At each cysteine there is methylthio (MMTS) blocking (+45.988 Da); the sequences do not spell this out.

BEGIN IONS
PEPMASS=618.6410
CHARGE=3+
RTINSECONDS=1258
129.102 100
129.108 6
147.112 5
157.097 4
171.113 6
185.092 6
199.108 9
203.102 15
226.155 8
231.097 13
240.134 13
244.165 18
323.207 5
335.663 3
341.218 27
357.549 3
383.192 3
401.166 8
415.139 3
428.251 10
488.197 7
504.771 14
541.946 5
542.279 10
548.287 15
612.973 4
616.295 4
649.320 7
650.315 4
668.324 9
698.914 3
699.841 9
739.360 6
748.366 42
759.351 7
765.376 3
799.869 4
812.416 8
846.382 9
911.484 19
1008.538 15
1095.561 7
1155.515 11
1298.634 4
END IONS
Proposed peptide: TEKPTSDSPPKEESPPK
Confidence: very high, 99%
PTMs: none
Elemental formula: C79H128N20O31
Mass error: -2.3 ppm
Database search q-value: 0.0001
Organism: Marchantia polymorpha
Neutral mass: 1852.901 Da
Ions assigned:
129.102 y1-H2O
147.112 y1
157.097 int. SP-CO
171.113 y3^2
185.092 int. SP
199.108 int. PT
203.102 a2
226.155 y2-H2O
231.097 b2
244.165 y2
323.207 y3-H2O
341.218 y3
401.166 int. PTSD
428.251 y4
488.197 int. PTSDS
504.771 y9^2
541.946 y15^3
542.279 y15^3+i
548.287 y10^2
612.973 precursor-NH3^3
649.320 b12^2
668.324 y6-H2O
699.841 y13^2
739.360 y14-H2O^2
748.366 y14^2
759.351 b7
812.416 y15^2
846.382 b8
911.484 y8
1008.538 y9
1095.561 y10

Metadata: The sample material stems from Marchantia polymorpha. Digestion enzyme: trypsin. The spectra come from Orbitrap Exploris 480, and fragmentation was by HCD.